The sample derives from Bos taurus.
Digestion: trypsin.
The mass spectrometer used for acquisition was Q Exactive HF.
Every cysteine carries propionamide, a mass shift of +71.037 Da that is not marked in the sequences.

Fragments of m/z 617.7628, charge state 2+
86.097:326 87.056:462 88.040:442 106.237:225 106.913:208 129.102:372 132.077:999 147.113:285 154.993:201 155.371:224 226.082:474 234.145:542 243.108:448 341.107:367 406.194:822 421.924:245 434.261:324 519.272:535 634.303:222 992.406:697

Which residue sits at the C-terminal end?
That is lysine (K).

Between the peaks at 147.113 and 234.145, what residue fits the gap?
With a residue mass of 87.032, serine (S) matches the gap of 87.032.

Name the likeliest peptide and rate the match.
#1 NQDNEDIGDSK: firm

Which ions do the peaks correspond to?
86.10 [immonium L/I], 87.06 [a1], 88.04 [immonium D], 129.10 [y1-18], 147.11 [y1], 226.08 [b2-17], 234.15 [y2], 243.11 [b2], 341.11 [b3-17], 406.19 [y4], 519.27 [y5], 634.30 [y6], 992.41 [y9]

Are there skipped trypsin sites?
It has none.

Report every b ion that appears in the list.
b2.

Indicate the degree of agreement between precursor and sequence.
That is an error of +0.1 ppm, since the calculated m/z is 617.7627.

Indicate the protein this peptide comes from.
Golgi phosphoprotein 3-like (GOLPH3L, A6H7F6), residues 32 to 42.